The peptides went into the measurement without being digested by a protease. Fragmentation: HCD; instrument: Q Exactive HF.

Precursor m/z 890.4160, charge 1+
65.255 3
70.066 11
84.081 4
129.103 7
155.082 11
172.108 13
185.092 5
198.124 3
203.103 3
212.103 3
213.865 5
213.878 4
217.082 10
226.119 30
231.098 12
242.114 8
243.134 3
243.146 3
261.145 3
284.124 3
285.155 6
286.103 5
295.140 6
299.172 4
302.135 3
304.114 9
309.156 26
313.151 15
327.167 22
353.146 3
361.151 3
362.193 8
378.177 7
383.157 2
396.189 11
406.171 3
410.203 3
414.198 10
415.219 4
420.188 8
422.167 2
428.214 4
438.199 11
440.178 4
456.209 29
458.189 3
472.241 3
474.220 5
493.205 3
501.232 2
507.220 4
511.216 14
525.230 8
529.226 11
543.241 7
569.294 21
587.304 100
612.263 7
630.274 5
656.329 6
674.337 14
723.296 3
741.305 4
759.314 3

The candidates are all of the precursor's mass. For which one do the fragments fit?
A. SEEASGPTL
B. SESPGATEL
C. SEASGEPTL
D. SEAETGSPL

Select B (SESPGATEL).

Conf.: 0.99
Identified fragments:
261.145	y2 +EL
362.193	y3 +T
587.304	y6 +PGA
674.337	y7 +S
217.082	b2 +SE
304.114	b3 +S
458.189	b5 +PG
529.226	b6 +A
630.274	b7 +T
759.314	b8 +E
243.134	y2-H2O
415.219	y4-H2O
472.241	y5-H2O
569.294	y6-H2O
656.329	y7-H2O
383.157	b4-H2O
440.178	b5-H2O
511.216	b6-H2O
612.263	b7-H2O
741.305	b8-H2O
501.232	a6
155.082	internal PG
185.092	internal SP
203.103	internal TE-CO
226.119	internal PGA
231.098	internal TE
242.114	internal SPG
284.124	internal ATE-H2O
302.135	internal ATE
313.151	internal SPGA
327.167	internal PGAT
456.209	internal PGATE
70.066	imm P